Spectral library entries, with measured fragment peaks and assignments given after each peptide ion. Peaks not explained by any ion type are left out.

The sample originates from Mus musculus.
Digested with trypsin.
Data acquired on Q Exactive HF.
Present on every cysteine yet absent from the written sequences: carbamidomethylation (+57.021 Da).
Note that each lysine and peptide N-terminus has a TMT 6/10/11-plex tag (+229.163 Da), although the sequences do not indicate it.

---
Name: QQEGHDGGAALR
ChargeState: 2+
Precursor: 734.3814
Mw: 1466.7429
peak_mz: [544.321, 230.170, 519.744, 175.119, 358.229, 330.234, 555.263, 853.428, 924.440, 486.288, 615.331, 110.072, 462.723, 672.353, 491.234, 1110.529, 271.177, 587.336, 158.093, 781.415, 982.468, 510.739, 659.350, 809.409, 257.125, 590.782, 1093.510, 342.214, 511.234, 112.087, 487.298, 458.294, 1038.479, 527.292, 359.238, 288.203, 796.404, 186.087, 725.867, 1109.516, 310.114, 1081.517, 546.259, 453.717, 642.322, 1180.557, 157.133, 185.128, 836.396]
intensity: [1000, 719, 432, 417, 321, 190, 186, 184, 179, 174, 172, 156, 154, 147, 134, 101, 92, 88, 87, 86, 82, 80, 79, 78, 76, 69, 66, 61, 55, 53, 51, 44, 44, 41, 41, 41, 40, 40, 38, 38, 35, 35, 21, 20, 19, 18, 17, 16, 16]
ann: ["y6", "intact tag", "b8^2", "y1", "b1", "a1", "b9^2", "y9", "b6", "b2", "b3", "imm. H", "b6^2", "b4", "b7^2", "y11", "y2-NH3", "a3", "y1-NH3", "a5", "y10", "b8-H2O^2", "y7", "b5", "int. GGAA", "b10^2", "y11-NH3", "y3-NH3", "b8-NH3^2", "imm. R-NH3", "y5", "a2", "b8", "y6-NH3", "y3", "y2", "y8", "int. GGA", "precursor-NH3^2", "b9", "int. GHD", "a9", "b9-H2O^2", "b6-H2O^2", "y7-NH3", "b10", "int. AL-CO", "int. AL", "y9-NH3"]
Certainty: 99%

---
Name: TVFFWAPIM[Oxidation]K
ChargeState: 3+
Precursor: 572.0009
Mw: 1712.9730
peak_mz: [577.356, 159.092, 459.314, 724.425, 430.287, 669.451, 183.150, 230.171, 376.276, 120.081, 523.312, 331.218, 696.430, 549.360, 211.145, 367.229, 733.452, 402.292, 636.399, 882.506, 910.505, 303.223, 335.229, 981.540, 318.702, 412.276, 286.703, 740.488, 358.180, 169.098, 141.103, 358.267, 706.411, 359.248, 282.181, 262.160]
intensity: [1000, 890, 784, 740, 568, 563, 552, 462, 452, 445, 323, 309, 280, 177, 132, 115, 114, 112, 106, 100, 93, 71, 67, 63, 55, 52, 41, 35, 21, 20, 17, 14, 12, 12, 11, 10]
ann: ["b3", "imm. W", "y2-CH4SO", "b4", "b2", "y4-CH4SO", "int. PI-CO", "intact tag", "y1", "imm. F", "y2", "b1", "a4", "a3", "int. PI", "y4^2", "y4", "a2", "y3", "a5", "b5", "a1", "y4-CH4SO^2", "b6", "y3^2", "b2-H2O", "y3-CH4SO^2", "y5-CH4SO", "int. PIM[Oxidation]", "int. AP", "int. AP-CO", "y1-H2O", "b4-H2O", "y1-NH3", "int. API", "y2^2"]
Certainty: 99%

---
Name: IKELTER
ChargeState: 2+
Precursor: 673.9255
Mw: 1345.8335
peak_mz: [230.170, 175.119, 518.293, 665.412, 315.259, 829.556, 343.254, 471.825, 1004.595, 700.514, 586.868, 158.093, 304.162, 801.563, 522.348, 112.087, 647.337, 942.642, 664.915, 1043.688, 987.566, 405.208, 600.393, 1025.677]
intensity: [1000, 741, 225, 218, 153, 150, 133, 114, 104, 100, 100, 88, 87, 85, 83, 75, 70, 61, 61, 55, 42, 24, 23, 21]
ann: ["intact tag", "y1", "y4", "precursor-NH3^2", "a1", "b3", "b1", "b4^2", "y6", "b2", "b6^2", "y1-NH3", "y2", "a3", "b5^2", "imm. R-NH3", "y5", "b4", "precursor-H2O^2", "b5", "y6-NH3", "y3", "int. KEL", "b5-H2O"]
Certainty: 99%